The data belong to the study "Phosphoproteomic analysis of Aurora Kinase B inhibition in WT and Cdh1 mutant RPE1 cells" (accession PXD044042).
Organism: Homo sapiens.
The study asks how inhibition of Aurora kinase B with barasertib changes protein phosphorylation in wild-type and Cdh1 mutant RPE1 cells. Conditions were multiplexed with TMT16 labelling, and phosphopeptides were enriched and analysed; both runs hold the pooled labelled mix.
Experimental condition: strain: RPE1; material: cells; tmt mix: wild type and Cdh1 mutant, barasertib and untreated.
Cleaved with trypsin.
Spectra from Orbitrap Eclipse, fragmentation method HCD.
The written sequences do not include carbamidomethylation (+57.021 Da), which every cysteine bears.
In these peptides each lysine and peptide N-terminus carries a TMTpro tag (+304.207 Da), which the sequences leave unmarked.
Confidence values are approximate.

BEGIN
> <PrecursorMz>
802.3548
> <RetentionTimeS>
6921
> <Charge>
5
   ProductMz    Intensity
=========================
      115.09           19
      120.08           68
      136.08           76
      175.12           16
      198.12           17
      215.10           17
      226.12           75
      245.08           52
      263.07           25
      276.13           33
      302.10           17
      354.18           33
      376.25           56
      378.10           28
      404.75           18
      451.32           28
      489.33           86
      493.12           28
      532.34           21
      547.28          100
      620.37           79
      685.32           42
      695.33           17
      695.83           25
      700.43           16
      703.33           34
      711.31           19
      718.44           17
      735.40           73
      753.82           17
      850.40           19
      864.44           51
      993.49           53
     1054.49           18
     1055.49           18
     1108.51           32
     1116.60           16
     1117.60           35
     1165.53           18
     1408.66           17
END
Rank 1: ALMDEEDM(ox)DDVVDADEYLIPQQGFFSS(ph)PSTSR
Certainty: 70%
Alternative assignments: ALMDEEDM(ox)DDVVDADEYLIPQQGFFS(ph)SPSTSR - 20%
Protein match: Epidermal growth factor receptor (EGFR, P00533) | Residues: 1000-1031 | Protein's organism: Homo sapiens
Fragment matches for the leading candidate: immonium F = 120.08, immonium Y = 136.08, y1 = 175.12, int. PQ-28 = 198.12, int. DV = 215.10, int. PQ = 226.12, int. DE = 245.08, int. DM(ox) = 263.07, int. DAD = 302.10, int. PQQ = 354.18, b1 = 376.25, int. DM(ox)D = 378.10, b2 = 489.33, int. DM(ox)DD = 493.12, y5 = 547.28, b3 = 620.37, y7-98 = 703.33, b4 = 735.40, y8-98 = 850.40, b5 = 864.44, b6 = 993.49, y10-98 = 1054.49, y10-98 iso1 = 1055.49, b7 = 1108.51